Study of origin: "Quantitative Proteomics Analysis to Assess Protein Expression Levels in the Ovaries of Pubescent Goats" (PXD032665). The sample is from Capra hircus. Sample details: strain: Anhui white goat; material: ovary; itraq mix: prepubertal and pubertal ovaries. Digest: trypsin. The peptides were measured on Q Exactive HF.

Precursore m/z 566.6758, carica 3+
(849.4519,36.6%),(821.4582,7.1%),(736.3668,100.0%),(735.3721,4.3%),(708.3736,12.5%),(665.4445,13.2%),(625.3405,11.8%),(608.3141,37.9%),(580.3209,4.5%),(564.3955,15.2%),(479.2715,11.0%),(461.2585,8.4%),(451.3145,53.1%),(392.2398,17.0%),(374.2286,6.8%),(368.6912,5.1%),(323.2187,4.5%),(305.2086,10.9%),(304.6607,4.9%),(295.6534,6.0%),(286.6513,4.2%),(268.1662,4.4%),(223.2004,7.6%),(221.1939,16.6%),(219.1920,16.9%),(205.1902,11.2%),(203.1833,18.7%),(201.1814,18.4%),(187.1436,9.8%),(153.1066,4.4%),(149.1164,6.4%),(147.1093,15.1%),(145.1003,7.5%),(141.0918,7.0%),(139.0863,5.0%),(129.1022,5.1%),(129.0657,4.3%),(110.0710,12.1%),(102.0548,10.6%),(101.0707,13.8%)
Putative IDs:
  (itraq8)-SSEQILATLK(itraq8) - 99%
Formula: C61[13C]14H132N18[15N]2O23
Calculated monoisotopic mass: 1697.0185 Da
Organism: Capra hircus
Identified fragments: {"b4+": 736.3668, "y1+": 451.3145, "b3+": 608.3141, "b5+": 849.4519, "b1+": 392.2398, "y2+": 564.3955, "immonium Q": 101.0707, "y3+": 665.4445, "a4+": 708.3736, "b2+": 479.2715, "tag ion": 305.2086, "immonium E": 102.0548, "b2-H2O+": 461.2585, "a5+": 821.4582, "a3+": 580.3209}